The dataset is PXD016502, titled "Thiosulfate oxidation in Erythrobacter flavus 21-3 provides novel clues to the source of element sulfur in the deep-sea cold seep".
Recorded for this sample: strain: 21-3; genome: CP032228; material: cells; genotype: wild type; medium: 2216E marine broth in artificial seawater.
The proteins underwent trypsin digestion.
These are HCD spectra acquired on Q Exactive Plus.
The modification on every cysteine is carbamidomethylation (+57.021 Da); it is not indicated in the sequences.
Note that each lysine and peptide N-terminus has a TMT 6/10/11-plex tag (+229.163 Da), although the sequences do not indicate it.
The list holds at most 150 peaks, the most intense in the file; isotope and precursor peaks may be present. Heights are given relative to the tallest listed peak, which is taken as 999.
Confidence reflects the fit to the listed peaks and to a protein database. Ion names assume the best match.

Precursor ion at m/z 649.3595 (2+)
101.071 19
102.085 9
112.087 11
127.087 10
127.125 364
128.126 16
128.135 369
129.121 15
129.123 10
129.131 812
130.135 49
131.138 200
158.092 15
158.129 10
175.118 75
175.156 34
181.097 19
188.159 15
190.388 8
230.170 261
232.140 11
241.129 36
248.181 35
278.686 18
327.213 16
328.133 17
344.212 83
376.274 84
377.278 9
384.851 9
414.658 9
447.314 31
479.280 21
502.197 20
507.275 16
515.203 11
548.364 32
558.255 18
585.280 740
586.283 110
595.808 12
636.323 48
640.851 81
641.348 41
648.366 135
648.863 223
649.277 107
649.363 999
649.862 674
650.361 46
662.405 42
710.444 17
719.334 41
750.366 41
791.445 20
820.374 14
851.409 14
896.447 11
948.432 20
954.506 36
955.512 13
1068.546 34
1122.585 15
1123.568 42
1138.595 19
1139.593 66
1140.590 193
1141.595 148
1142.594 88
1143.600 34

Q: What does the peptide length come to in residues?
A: Its length is 7 residues.

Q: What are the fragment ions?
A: 127.125 is reporter ion, 128.126 is reporter ion, 128.135 is reporter ion, 129.131 is reporter ion, 130.135 is reporter ion, 131.138 is reporter ion, 230.170 is intact tag, 344.212 is b1, 376.274 is y1, 377.278 is y1 M+1, 447.314 is y2, 479.280 is a2, 507.275 is b2, 548.364 is y3, 636.323 is b3, 640.851 is prec-17^2, 641.348 is prec-17^2 M+1, 649.363 is prec^2, 649.862 is prec^2 M+1, 650.361 is prec^2 M+2, 662.405 is y4, 750.366 is b4, 791.445 is y5, 851.409 is b5, 954.506 is y6, 955.512 is y6 M+1

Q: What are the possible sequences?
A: NYENTAK - 99%

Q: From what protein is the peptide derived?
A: 3-hydroxyacyl-CoA dehydrogenase (EKJ_24880, A0A3T1CKY6), residues 340 to 346; number of other genes with the same peptide: 1.

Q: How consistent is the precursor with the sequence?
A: Calculation gives m/z 649.3613, hence an error of -2.7 ppm.

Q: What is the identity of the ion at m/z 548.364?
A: The peak at m/z 548.364 comes from y3, that is, the last 3 residues (TAK), charge 1+.

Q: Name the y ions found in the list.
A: y1, y2, y3, y4, y5 and y6.